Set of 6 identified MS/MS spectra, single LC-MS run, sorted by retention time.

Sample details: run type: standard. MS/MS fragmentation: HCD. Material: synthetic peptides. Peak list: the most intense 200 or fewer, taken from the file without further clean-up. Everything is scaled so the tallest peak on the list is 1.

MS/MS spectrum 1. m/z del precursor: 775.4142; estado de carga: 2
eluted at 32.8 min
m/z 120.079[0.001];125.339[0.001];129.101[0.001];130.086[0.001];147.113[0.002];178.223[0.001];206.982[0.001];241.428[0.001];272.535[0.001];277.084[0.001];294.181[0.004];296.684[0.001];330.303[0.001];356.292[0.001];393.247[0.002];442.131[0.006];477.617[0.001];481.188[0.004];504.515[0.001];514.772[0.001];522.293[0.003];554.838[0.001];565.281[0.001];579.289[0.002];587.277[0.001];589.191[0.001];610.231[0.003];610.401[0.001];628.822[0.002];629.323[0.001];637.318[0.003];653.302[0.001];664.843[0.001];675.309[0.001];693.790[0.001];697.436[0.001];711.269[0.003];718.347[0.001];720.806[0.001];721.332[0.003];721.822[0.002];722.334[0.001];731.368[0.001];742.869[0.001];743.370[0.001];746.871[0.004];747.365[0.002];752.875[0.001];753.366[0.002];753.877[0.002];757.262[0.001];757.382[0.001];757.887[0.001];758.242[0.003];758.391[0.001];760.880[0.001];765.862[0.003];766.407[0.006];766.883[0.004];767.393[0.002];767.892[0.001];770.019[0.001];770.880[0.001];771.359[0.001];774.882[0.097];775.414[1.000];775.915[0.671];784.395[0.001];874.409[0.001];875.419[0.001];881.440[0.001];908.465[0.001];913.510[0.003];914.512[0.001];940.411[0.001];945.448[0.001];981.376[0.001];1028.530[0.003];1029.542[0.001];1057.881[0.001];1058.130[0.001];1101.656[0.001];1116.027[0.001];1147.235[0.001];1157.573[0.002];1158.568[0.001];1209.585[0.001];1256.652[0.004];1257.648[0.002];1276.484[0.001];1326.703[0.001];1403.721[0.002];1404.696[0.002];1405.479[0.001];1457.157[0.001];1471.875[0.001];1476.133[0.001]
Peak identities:
147.113,y_1
294.181,y_2
393.247,y_3
522.293,y_4
637.318,y_5
940.411,y_8
1209.585,y_11
610.401,b_6
697.436,b_7
913.510,b_9
1028.530,b_10
514.772,b_10^2
1157.573,b_11
579.289,b_11^2
1256.652,b_12
628.822,b_12^2
1403.721,b_13
129.101,y_1-H2O
130.086,y_1-NH3
766.407,p-H2O^2
775.414,p^2
120.079,imm(F)
629.323,b_12^2 M+1
775.915,p^2 M+1
914.512,b_9 M+1
1029.542,b_10 M+1
1158.568,b_11 M+1
1257.648,b_12 M+1
Interpretation: LARGVISTDDEVFK, probability 0.99
Backbone bonds with an ion: 8 of 13
Measured neutral mass: 1548.814 Da
Order taken from the database: L1-R3, G4-I6, T8-D9

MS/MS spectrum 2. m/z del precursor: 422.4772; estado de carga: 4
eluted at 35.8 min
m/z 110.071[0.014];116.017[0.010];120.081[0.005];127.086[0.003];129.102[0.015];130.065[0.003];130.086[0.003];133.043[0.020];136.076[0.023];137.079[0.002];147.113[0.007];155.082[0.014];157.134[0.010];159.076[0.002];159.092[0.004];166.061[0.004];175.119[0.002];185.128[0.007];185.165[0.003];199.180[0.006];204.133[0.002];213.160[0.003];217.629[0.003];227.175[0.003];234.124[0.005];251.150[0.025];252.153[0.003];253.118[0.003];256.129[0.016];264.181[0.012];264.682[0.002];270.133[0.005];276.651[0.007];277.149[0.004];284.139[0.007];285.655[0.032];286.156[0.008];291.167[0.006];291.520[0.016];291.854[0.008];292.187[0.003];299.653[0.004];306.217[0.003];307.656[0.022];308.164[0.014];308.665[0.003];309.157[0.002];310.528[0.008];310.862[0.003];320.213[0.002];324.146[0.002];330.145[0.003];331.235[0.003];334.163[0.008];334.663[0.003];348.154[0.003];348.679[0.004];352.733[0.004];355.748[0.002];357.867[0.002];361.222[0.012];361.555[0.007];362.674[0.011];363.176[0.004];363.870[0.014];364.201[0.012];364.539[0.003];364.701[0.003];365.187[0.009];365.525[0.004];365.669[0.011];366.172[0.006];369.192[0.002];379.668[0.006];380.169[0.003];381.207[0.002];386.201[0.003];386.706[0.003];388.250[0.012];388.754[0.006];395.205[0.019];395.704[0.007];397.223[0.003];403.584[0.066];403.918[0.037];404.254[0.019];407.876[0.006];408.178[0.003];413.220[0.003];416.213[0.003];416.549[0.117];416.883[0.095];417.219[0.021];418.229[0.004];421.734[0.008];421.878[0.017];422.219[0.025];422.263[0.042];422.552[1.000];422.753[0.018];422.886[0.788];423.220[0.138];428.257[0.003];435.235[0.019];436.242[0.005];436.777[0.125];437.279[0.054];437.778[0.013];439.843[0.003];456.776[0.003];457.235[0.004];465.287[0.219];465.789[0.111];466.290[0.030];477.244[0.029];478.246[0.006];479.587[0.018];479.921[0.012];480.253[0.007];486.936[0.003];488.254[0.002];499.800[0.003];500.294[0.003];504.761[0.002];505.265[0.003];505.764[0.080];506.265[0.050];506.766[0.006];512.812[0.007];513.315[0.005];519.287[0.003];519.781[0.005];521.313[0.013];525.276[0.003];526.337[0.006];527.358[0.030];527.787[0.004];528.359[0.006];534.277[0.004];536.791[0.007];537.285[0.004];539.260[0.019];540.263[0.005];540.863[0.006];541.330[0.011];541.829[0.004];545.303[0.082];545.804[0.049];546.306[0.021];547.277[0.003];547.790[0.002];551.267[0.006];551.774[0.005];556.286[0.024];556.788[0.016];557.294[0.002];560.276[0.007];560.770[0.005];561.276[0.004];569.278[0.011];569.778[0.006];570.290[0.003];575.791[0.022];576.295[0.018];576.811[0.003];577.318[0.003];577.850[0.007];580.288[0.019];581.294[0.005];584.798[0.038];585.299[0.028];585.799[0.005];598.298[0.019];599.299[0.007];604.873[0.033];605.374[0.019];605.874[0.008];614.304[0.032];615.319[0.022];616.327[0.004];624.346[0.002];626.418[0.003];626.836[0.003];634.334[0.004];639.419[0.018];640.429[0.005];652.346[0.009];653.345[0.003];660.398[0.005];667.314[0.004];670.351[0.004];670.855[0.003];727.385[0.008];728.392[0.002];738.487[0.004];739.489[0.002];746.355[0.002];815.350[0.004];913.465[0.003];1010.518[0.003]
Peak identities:
175.119,y_1
352.733,y_5^2
388.250,y_6^2
436.777,y_7^2
291.520,y_7^3
465.287,y_8^2
310.528,y_8^3
545.303,y_9^2
363.870,y_9^3
626.836,y_10^2
418.229,y_10^3
670.351,y_11^2
479.587,y_12^3
525.276,y_13^3
251.150,b_2
435.235,b_4
598.298,b_5
299.653,b_5^2
379.668,b_6^2
815.350,b_7
408.178,b_7^2
456.776,y_8-NH3^2
536.791,y_9-NH3^2
580.288,b_5-H2O
330.145,internal PSY-H2O
348.154,internal PSY
110.071,imm(H)
120.081,imm(F)
133.043,imm(C(cam))
136.076,imm(Y)
137.079,imm(Y) M+1
252.153,b_2 M+1
291.854,y_7^3 M+1
292.187,y_7^3 M+2
310.862,y_8^3 M+1
364.201,y_9^3 M+1
364.539,y_9^3 M+2
380.169,b_6^2 M+1
388.754,y_6^2 M+1
436.242,b_4 M+1
437.279,y_7^2 M+1
437.778,y_7^2 M+2
465.789,y_8^2 M+1
466.290,y_8^2 M+2
479.921,y_12^3 M+1
480.253,y_12^3 M+2
545.804,y_9^2 M+1
546.306,y_9^2 M+2
581.294,b_5-H2O M+1
599.299,b_5 M+1
670.855,y_11^2 M+1
Interpretation: IHPSYC(cam)GPAILRFR, probability 0.99
Backbone bonds with an ion: 10 of 13
Measured neutral mass: 1685.880 Da
Order taken from the database: I10-F13

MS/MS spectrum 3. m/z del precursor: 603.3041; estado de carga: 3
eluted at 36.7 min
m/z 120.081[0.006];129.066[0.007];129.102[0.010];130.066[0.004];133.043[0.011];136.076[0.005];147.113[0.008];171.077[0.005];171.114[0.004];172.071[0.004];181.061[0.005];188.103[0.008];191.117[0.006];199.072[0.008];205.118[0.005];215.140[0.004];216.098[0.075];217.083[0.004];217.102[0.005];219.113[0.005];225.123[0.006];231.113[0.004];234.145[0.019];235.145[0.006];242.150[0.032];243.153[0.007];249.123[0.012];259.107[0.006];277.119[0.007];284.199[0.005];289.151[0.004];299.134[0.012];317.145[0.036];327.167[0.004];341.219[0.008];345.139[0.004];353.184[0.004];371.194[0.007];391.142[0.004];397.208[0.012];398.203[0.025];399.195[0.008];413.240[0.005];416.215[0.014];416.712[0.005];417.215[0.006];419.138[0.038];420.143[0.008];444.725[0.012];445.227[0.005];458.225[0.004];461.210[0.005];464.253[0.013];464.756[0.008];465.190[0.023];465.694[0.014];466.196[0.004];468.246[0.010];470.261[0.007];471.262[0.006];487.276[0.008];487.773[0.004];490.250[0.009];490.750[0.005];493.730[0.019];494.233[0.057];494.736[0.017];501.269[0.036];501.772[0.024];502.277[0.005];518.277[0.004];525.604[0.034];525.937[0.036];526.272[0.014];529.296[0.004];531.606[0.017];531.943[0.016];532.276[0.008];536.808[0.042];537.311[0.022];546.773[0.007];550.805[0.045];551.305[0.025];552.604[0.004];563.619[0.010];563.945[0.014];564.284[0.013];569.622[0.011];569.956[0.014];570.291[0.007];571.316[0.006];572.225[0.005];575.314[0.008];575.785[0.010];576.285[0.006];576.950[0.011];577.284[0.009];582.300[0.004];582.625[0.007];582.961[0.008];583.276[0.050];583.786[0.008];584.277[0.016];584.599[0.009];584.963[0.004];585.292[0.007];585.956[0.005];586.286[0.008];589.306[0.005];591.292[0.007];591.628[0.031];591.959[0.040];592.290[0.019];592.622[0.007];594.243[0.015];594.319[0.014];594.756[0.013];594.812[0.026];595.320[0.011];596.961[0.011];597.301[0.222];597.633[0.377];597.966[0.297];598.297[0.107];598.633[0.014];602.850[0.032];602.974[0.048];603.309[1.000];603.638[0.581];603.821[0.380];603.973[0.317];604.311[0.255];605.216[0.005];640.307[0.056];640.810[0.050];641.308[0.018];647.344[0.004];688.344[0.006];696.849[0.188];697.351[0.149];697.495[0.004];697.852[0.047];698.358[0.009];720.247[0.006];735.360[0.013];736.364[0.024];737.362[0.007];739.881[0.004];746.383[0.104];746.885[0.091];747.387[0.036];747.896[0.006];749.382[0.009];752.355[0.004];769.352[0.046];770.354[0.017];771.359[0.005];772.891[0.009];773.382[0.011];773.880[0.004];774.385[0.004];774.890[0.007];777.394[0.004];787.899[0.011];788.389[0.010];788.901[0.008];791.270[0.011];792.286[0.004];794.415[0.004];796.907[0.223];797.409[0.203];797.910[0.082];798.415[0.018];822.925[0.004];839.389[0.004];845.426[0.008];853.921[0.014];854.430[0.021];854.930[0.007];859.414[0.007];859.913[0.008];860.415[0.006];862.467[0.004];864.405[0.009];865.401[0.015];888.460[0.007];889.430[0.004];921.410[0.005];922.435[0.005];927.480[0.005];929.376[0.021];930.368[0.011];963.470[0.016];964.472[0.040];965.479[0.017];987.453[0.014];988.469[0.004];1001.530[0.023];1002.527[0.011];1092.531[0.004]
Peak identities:
490.250,y_7^2
640.307,y_9^2
696.849,y_10^2
746.383,y_11^2
796.907,y_12^2
531.606,y_12^3
853.921,y_13^2
569.622,y_13^3
216.098,b_2
317.145,b_3
416.215,b_4
529.296,b_5
787.899,y_12-H2O^2
788.389,y_12-NH3^2
199.072,b_2-NH3
299.134,b_3-H2O
398.203,b_4-H2O
188.103,a_2
289.151,a_3
597.301,p-H2O^3
597.633,p-NH3^3
120.081,imm(F)
136.076,imm(Y)
217.102,b_2 M+1
417.215,b_4 M+1
490.750,y_7^2 M+1
531.943,y_12^3 M+1
532.276,y_12^3 M+2
569.956,y_13^3 M+1
570.291,y_13^3 M+2
597.966,p-NH3^3 M+1
598.297,p-NH3^3 M+2
598.633,p-NH3^3 M+3
640.810,y_9^2 M+1
641.308,y_9^2 M+2
697.351,y_10^2 M+1
697.852,y_10^2 M+2
698.358,y_10^2 M+3
746.885,y_11^2 M+1
747.387,y_11^2 M+2
747.896,y_11^2 M+3
797.409,y_12^2 M+1
797.910,y_12^2 M+2
798.415,y_12^2 M+3
854.430,y_13^2 M+1
854.930,y_13^2 M+2
Interpretation: TNTVINWFHNYRSR, probability 0.99
Backbone bonds with an ion: 6 of 13
Measured neutral mass: 1806.890 Da
Order taken from the database: N6-W7, F8-R14

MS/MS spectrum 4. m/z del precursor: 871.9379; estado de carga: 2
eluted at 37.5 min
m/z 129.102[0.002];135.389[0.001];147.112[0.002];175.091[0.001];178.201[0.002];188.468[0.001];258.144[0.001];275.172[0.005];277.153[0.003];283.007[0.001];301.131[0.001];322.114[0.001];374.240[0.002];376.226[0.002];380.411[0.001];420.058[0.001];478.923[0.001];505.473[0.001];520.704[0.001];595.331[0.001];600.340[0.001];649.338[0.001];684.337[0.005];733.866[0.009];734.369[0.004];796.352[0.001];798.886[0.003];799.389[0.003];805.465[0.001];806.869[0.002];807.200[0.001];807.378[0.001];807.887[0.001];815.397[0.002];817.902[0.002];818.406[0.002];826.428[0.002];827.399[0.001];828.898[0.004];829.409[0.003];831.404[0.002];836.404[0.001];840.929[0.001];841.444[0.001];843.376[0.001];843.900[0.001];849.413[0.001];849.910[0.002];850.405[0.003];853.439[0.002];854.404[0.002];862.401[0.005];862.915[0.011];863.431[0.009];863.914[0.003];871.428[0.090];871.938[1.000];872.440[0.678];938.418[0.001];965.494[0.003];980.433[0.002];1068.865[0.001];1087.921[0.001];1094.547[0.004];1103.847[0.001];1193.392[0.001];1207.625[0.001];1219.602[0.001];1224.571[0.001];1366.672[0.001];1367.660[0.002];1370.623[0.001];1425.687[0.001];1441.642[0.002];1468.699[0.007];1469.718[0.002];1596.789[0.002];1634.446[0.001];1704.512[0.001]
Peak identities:
147.112,y_1
275.172,y_2
374.240,y_3
805.465,y_7
965.494,y_8
1094.547,y_9
1207.625,y_10
1367.660,y_11
684.337,y_11^2
733.866,y_12^2
815.397,y_13^2
277.153,b_2
376.226,b_3
649.338,b_5
938.418,b_7
1468.699,b_12
1596.789,b_13
798.886,b_13^2
129.102,y_1-H2O
258.144,y_2-NH3
806.869,y_13-NH3^2
863.431,p-NH3^2
871.938,p^2
734.369,y_12^2 M+1
799.389,b_13^2 M+1
807.378,y_13-NH3^2 M+1
872.440,p^2 M+1
Interpretation: LYVC(cam)IEC(cam)GRAFVQK, probability 0.99
Backbone bonds with an ion: 10 of 13
Measured neutral mass: 1741.861 Da
Order taken from the database: G8-F11

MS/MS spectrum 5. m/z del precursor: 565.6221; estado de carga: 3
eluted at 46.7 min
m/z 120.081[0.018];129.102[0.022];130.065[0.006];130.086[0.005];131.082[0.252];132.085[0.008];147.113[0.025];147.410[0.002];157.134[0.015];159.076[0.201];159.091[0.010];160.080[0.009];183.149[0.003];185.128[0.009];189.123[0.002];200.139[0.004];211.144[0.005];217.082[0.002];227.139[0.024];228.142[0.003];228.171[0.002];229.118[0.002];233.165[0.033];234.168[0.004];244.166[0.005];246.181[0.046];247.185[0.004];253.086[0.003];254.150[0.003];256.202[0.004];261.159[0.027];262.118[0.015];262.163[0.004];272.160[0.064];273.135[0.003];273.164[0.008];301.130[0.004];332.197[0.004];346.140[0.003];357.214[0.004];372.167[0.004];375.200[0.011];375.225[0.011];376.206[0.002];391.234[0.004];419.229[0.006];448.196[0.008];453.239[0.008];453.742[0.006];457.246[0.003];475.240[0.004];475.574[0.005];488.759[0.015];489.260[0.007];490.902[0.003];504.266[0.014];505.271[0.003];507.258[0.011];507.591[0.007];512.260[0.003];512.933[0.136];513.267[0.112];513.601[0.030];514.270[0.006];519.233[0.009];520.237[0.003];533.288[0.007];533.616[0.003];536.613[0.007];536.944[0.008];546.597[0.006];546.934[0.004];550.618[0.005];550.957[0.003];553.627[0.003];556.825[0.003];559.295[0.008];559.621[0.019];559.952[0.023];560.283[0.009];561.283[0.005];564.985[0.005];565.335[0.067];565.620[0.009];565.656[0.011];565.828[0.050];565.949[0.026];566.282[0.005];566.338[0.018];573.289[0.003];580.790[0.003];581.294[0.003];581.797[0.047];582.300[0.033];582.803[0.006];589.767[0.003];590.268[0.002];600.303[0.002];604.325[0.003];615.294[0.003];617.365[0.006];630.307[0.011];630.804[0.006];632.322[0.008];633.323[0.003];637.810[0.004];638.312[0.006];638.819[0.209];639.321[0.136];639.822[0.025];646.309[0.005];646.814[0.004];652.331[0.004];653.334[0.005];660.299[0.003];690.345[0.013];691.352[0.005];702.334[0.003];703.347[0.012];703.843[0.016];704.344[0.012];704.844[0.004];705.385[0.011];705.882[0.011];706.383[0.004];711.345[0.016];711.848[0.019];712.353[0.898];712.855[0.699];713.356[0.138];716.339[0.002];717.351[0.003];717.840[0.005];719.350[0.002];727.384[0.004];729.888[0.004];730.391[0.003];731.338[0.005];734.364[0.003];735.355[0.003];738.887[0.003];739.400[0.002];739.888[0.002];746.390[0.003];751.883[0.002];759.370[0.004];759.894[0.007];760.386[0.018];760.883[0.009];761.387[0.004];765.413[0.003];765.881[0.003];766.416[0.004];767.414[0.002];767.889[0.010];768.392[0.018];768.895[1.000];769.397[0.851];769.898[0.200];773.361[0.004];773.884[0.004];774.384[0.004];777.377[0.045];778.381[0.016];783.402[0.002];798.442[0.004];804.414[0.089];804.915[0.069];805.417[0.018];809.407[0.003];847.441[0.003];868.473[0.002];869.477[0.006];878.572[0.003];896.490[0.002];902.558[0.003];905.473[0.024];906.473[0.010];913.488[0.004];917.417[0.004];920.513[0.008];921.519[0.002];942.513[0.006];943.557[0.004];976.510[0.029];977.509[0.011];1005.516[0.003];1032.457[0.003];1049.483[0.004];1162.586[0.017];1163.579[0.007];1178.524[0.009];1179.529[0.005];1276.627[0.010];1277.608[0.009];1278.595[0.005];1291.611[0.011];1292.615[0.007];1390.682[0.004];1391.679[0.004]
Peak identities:
147.113,y_1
246.181,y_2
375.225,y_3
504.266,y_4
690.345,y_5
777.377,y_6
905.473,y_7
453.239,y_7^2
976.510,y_8
488.759,y_8^2
1162.586,y_9
581.797,y_9^2
1276.627,y_10
638.819,y_10^2
712.353,y_11^2
475.240,y_11^3
768.895,y_12^2
512.933,y_12^3
804.414,y_13^2
536.613,y_13^3
159.076,b_2
272.160,b_3
419.229,b_4
719.350,b_6
1005.516,b_9
129.102,y_1-H2O
130.086,y_1-NH3
228.171,y_2-H2O
357.214,y_3-H2O
759.370,y_6-H2O
573.289,y_9-NH3^2
630.307,y_10-NH3^2
703.347,y_11-H2O^2
703.843,y_11-NH3^2
759.894,y_12-H2O^2
760.386,y_12-NH3^2
254.150,b_3-H2O
773.361,b_7-NH3
716.339,b_12-H2O^2
131.082,a_2
244.166,a_3
391.234,a_4
691.352,a_6
559.621,p-H2O^3
559.952,p-NH3^3
565.620,p^3
157.134,internal AI-CO
185.128,internal AI
200.139,internal AK
229.118,internal EV
233.165,internal IF-CO
261.159,internal IF
262.118,internal FN
273.135,internal NW-CO
301.130,internal NW
332.197,internal AIF
372.167,internal NWA
375.200,internal IFN
448.196,internal FNW
519.233,internal FNWA
561.283,internal IFNW
120.081,imm(F)
159.091,imm(W)
132.085,a_2 M+1
160.080,b_2 M+1
234.168,internal IF-CO M+1
247.185,y_2 M+1
262.163,internal IF M+1
273.164,b_3 M+1
376.206,internal IFN M+1
453.742,y_7^2 M+1
475.574,y_11^3 M+1
489.260,y_8^2 M+1
505.271,y_4 M+1
513.267,y_12^3 M+1
513.601,y_12^3 M+2
520.237,internal FNWA M+1
536.944,y_13^3 M+1
560.283,p-NH3^3 M+1
582.300,y_9^2 M+1
582.803,y_9^2 M+2
630.804,y_10-NH3^2 M+1
639.321,y_10^2 M+1
639.822,y_10^2 M+2
704.344,y_11-NH3^2 M+1
704.844,y_11-NH3^2 M+2
712.855,y_11^2 M+1
713.356,y_11^2 M+2
760.883,y_12-NH3^2 M+1
761.387,y_12-NH3^2 M+2
769.397,y_12^2 M+1
769.898,y_12^2 M+2
778.381,y_6 M+1
804.915,y_13^2 M+1
805.417,y_13^2 M+2
906.473,y_7 M+1
977.509,y_8 M+1
1163.579,y_9 M+1
Interpretation: SAIFNWAKSWEEVK, probability 0.99
Backbone bonds with an ion: 13 of 13
Measured neutral mass: 1693.844 Da
Order taken from the database: none

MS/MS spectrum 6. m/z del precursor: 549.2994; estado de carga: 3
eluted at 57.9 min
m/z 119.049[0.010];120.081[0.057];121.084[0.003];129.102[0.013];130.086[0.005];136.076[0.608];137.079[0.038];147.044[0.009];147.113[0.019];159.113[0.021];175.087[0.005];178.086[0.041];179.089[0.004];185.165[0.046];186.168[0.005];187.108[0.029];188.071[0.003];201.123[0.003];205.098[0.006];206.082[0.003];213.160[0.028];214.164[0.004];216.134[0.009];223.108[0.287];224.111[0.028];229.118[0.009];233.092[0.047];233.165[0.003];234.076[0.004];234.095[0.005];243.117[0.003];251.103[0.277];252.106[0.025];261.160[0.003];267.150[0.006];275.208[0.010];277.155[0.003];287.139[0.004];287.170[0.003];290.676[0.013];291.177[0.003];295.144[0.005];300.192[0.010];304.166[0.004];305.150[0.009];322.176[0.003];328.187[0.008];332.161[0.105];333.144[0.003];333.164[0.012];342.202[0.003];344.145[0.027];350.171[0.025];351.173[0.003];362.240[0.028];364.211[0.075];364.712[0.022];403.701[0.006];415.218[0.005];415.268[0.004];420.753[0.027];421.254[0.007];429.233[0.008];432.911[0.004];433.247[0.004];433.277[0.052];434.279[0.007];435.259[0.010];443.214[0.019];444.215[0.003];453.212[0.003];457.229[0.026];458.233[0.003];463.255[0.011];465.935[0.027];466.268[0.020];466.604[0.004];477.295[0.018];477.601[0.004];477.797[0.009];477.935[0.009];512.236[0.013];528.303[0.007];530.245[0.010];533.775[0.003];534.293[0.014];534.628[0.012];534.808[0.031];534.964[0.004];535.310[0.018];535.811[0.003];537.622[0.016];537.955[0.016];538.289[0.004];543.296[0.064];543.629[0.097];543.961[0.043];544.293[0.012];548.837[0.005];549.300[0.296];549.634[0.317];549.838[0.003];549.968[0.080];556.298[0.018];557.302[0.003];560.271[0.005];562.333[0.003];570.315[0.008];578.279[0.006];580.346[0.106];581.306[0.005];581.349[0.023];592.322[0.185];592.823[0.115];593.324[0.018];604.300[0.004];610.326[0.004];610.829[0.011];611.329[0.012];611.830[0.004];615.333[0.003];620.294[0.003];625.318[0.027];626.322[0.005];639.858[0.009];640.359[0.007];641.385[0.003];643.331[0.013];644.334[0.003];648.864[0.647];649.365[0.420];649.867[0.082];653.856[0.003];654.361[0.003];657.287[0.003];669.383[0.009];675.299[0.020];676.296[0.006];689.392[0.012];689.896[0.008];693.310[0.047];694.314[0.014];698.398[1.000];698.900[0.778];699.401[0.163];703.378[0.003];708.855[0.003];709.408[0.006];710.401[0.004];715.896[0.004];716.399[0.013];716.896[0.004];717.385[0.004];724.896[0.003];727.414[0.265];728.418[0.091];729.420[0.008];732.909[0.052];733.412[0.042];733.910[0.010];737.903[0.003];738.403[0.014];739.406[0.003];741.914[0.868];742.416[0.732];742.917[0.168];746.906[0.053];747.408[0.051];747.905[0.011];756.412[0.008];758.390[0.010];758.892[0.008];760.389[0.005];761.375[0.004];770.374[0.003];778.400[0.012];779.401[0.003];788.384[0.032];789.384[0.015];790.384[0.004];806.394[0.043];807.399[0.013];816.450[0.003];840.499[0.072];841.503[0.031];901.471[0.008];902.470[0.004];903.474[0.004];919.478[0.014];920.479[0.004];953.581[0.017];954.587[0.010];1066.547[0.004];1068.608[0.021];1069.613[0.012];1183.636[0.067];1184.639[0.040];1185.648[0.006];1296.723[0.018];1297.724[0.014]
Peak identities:
147.113,y_1
275.208,y_2
362.240,y_3
433.277,y_4
580.346,y_5
290.676,y_5^2
727.414,y_6
364.211,y_6^2
840.499,y_7
420.753,y_7^2
953.581,y_8
477.295,y_8^2
1068.608,y_9
534.808,y_9^2
1183.636,y_10
592.322,y_10^2
1296.723,y_11
648.864,y_11^2
432.911,y_11^3
698.398,y_12^2
465.935,y_12^3
741.914,y_13^2
251.103,b_2
350.171,b_3
463.255,b_4
578.279,b_5
693.310,b_6
806.394,b_7
919.478,b_8
1066.547,b_9
129.102,y_1-H2O
130.086,y_1-NH3
415.268,y_4-H2O
562.333,y_5-H2O
709.408,y_6-H2O
639.858,y_11-H2O^2
689.392,y_12-H2O^2
732.909,y_13-H2O^2
233.092,b_2-H2O
332.161,b_3-H2O
560.271,b_5-H2O
675.299,b_6-H2O
788.384,b_7-H2O
901.471,b_8-H2O
223.108,a_2
322.176,a_3
435.259,a_4
778.400,a_7
543.296,p-H2O^3
543.629,p-NH3^3
549.300,p^3
159.113,internal SV-CO
185.165,internal VI-CO
187.108,internal SV
201.123,internal ID-CO
213.160,internal VI
216.134,internal SK
229.118,internal ID
233.165,internal IF-CO
261.160,internal IF
267.150,internal FF-CO
287.170,internal ASK
295.144,internal FF
300.192,internal SVI
328.187,internal VID
342.202,internal DLI
344.145,internal IDD
415.218,internal SVID
443.214,internal VIDD
453.212,internal FFAS
457.229,internal IDDL
120.081,imm(F)
136.076,imm(Y)
121.084,imm(F) M+1
137.079,imm(Y) M+1
186.168,internal VI-CO M+1
214.164,internal VI M+1
224.111,a_2 M+1
234.095,b_2-H2O M+1
252.106,b_2 M+1
291.177,y_5^2 M+1
333.164,b_3-H2O M+1
351.173,b_3 M+1
364.712,y_6^2 M+1
421.254,y_7^2 M+1
433.247,y_11^3 M+1
434.279,y_4 M+1
444.215,internal VIDD M+1
458.233,internal IDDL M+1
466.268,y_12^3 M+1
466.604,y_12^3 M+2
477.797,y_8^2 M+1
535.310,y_9^2 M+1
535.811,y_9^2 M+2
543.961,p-NH3^3 M+1
544.293,p-NH3^3 M+2
549.634,p^3 M+1
549.968,p^3 M+2
581.349,y_5 M+1
592.823,y_10^2 M+1
593.324,y_10^2 M+2
640.359,y_11-H2O^2 M+1
649.365,y_11^2 M+1
649.867,y_11^2 M+2
689.896,y_12-H2O^2 M+1
694.314,b_6 M+1
698.900,y_12^2 M+1
699.401,y_12^2 M+2
728.418,y_6 M+1
729.420,y_6 M+2
733.412,y_13-H2O^2 M+1
733.910,y_13-H2O^2 M+2
742.416,y_13^2 M+1
742.917,y_13^2 M+2
779.401,a_7 M+1
789.384,b_7-H2O M+1
790.384,b_7-H2O M+2
807.399,b_7 M+1
841.503,y_7 M+1
902.470,b_8-H2O M+1
903.474,b_8-H2O M+2
920.479,b_8 M+1
954.587,y_8 M+1
1069.613,y_9 M+1
1184.639,y_10 M+1
1185.648,y_10 M+2
1297.724,y_11 M+1
Interpretation: YSVIDDLIFFASKK, probability 0.99
Backbone bonds with an ion: 13 of 13
Measured neutral mass: 1644.876 Da
Order taken from the database: none